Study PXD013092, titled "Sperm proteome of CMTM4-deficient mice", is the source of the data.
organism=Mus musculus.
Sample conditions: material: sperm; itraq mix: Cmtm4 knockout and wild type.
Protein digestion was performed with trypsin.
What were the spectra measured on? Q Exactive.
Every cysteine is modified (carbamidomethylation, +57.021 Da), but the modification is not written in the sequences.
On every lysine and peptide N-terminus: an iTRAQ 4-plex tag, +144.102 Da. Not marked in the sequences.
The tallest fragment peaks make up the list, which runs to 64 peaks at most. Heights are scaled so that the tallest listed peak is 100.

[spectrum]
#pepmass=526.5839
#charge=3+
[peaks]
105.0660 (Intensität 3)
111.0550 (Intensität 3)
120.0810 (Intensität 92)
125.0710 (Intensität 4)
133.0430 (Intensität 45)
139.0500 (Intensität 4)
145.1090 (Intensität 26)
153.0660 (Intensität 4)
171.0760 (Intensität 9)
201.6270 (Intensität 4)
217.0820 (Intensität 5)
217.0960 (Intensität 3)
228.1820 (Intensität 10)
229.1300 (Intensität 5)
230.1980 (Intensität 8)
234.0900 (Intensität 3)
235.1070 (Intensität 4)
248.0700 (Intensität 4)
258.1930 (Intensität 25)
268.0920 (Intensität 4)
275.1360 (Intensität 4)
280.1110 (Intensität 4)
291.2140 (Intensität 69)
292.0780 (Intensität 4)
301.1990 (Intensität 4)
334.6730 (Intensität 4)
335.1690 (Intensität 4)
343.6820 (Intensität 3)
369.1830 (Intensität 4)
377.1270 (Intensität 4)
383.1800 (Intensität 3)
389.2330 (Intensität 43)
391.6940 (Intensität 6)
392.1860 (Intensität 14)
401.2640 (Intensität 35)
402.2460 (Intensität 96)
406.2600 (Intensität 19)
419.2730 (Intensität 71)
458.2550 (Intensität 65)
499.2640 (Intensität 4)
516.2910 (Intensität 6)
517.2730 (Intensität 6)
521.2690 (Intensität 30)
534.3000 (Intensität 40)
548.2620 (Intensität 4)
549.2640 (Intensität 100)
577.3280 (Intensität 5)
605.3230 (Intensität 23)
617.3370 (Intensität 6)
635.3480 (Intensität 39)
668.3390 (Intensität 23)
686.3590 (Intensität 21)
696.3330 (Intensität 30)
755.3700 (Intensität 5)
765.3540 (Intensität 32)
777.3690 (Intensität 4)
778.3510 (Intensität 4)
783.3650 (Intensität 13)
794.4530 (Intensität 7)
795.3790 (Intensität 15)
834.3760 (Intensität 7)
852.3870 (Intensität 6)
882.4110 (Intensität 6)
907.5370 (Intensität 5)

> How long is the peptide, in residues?
Its length is 10 residues.

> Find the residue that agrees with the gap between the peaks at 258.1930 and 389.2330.
Delta = 131.0400; match: methionine (M) (residue mass 131.0405).

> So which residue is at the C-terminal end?
It is lysine (K).

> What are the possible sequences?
{"LMCFSCTDQK": "firm"}

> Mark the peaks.
imm F 120.0810
imm C(cam) 133.0430
cleaved tag 145.1090
y2-NH3++ 201.6270
TD internal 217.0820
FS-H2O internal 217.0960
a1 230.1980
FS internal 235.1070
SC internal 248.0700
b1 258.1930
y1 291.2140
MC internal 292.0780
b2 389.2330
y2-H2O 401.2640
y2-NH3 402.2460
y2 419.2730
y3-H2O 516.2910
y3-NH3 517.2730
a3 521.2690
y3 534.3000
b3 549.2640
y4-H2O 617.3370
y4 635.3480
a4 668.3390
b4 696.3330
a5 755.3700
b5-H2O 765.3540
y5-H2O 777.3690
y5-NH3 778.3510
b5 783.3650
y5 795.3790
y6 882.4110

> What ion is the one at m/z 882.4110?
m/z 882.4110 is due to y6, that is, the last 6 residues (SCTDQK), charge 1+.

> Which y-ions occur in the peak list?
y1, y2, y3, y4, y5 and y6.